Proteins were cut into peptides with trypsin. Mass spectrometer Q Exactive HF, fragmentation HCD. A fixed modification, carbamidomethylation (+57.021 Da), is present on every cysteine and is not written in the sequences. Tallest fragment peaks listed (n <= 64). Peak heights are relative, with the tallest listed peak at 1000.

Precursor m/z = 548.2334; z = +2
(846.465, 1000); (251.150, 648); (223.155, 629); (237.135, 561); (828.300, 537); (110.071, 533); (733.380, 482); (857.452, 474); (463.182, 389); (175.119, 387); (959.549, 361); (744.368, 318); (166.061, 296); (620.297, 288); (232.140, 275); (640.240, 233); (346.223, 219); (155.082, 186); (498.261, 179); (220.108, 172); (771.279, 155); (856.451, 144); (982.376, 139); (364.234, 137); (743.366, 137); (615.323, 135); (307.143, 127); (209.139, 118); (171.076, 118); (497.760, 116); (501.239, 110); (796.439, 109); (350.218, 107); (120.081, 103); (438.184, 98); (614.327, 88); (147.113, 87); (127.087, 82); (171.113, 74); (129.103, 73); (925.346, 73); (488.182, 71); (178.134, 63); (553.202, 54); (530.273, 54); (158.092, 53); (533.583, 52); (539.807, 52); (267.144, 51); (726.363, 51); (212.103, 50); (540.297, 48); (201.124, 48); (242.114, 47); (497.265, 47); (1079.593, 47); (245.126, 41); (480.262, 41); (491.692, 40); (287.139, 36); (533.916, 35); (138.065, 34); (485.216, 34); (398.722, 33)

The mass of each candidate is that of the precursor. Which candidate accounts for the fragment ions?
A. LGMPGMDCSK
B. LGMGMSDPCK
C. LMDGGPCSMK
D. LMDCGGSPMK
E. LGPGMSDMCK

The answer is LGPGMSDMCK, option E.

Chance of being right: 99%
Interpreted peaks: y7 (828.300) | y8^2 (463.182) | y5 (640.240) | y6 (771.279) | y9 (982.376) | y2 (307.143) | y3 (438.184) | y1 (147.113) | b2 (171.113) | y1-18 (129.103) | y8 (925.346) | y4 (553.202) | y9^2 (491.692)